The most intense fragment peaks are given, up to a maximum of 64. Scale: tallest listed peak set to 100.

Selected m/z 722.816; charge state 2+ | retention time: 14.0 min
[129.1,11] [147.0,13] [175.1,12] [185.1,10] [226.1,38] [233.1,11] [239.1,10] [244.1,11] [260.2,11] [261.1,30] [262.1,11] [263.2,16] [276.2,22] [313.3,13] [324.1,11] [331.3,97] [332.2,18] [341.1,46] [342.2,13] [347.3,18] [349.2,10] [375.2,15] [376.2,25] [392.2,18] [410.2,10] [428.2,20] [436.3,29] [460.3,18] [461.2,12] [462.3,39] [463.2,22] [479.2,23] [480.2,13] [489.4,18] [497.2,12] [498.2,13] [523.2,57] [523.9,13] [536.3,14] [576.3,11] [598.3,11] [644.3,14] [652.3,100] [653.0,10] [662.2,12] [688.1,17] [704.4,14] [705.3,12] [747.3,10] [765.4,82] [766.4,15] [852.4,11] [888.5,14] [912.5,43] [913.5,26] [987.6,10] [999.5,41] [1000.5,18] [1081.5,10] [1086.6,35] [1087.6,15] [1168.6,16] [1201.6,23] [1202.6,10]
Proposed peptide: ENDSSFLESSSSR
Confidence in the match: firm, 99%
Elemental formula: C57H89N17O27 | Cleavages seen: 10 of 12 | Source protein: Uncharacterized protein (Nmar_1246, A9A1G3) | Species: Nitrosopumilus maritimus | Residues the ladder does not order: E1-N2
Peak labels:
| m/z | ion |
|---|---|
| 175.1 | y1 |
| 226.1 | b2-H2O |
| 244.1 | b2 |
| 331.3 | a3 |
| 341.1 | b3-H2O |
| 349.2 | y3 |
| 428.2 | b4-H2O |
| 436.3 | y4 |
| 523.2 | y5 |
| 652.3 | y6 |
| 662.2 | b6-H2O |
| 765.4 | y7 |
| 766.4 | y7 iso1 |
| 912.5 | y8 |
| 913.5 | y8 iso1 |
| 999.5 | y9 |
| 1000.5 | y9 iso1 |
| 1086.6 | y10 |
| 1087.6 | y10 iso1 |
| 1201.6 | y11 |
| 1202.6 | y11 iso1 |

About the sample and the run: The sample material stems from Nitrosopumilus maritimus SCM1. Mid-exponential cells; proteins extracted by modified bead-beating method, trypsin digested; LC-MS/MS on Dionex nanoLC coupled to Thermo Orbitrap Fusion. Experimental condition: strain: SCM1; material: whole cells; medium: trace metal clean medium with 1 mM ammonia. The protease here was trypsin. The instrument used was Orbitrap Fusion. Fragment m/z values are accurate only to about 0.5.